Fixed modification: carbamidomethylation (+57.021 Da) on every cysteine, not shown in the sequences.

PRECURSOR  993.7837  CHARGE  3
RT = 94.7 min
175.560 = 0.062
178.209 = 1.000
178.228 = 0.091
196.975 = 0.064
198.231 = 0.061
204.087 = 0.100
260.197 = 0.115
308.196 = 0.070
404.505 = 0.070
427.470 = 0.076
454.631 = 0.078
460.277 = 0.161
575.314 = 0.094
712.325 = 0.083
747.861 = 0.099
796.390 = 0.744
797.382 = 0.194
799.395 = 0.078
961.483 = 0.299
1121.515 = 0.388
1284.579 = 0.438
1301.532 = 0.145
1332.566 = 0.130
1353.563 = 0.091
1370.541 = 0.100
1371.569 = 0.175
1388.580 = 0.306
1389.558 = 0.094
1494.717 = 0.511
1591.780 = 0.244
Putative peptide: AKFASNCCFTNSPPLYCGSEIDAELK
Assignment confidence: 0.90
Modifications: only the fixed ones
Chemical formula: C128H195N33O43S3
Calculated mass: 2978.3249 Da
Precursor error: +1.5 ppm
Intensity explained: 57%
Bonds covered: 8 of 25
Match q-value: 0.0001
From protein: Vitamin D-binding protein (GC, G7MT44)
Position in protein: 462-487
Species: Macaca mulatta
Stretches of unproven order: A1-N11, P14-L15, G18-D22, A23-E24, L25-K26
Fragment ions: 796.390 y14++; 1494.717 y13; 1284.579 y11; 1121.515 y10; 1388.580 b12; 961.483 y9; 1591.780 y14; 460.277 y4; 1301.532 b11; 260.197 y2; 747.861 y13++; 308.196 internal PPL

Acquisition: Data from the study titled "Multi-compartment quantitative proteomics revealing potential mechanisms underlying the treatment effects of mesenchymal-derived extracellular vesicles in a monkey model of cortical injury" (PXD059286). Taxon: Macaca mulatta. Experimental condition: material: depleted plasma; health: cortical injury of primary motor cortex; time: 14 days after injury (before second infusion). The peptides result from digestion with trypsin. Fragment spectra were generated by HCD and measured on Orbitrap Fusion Lumos.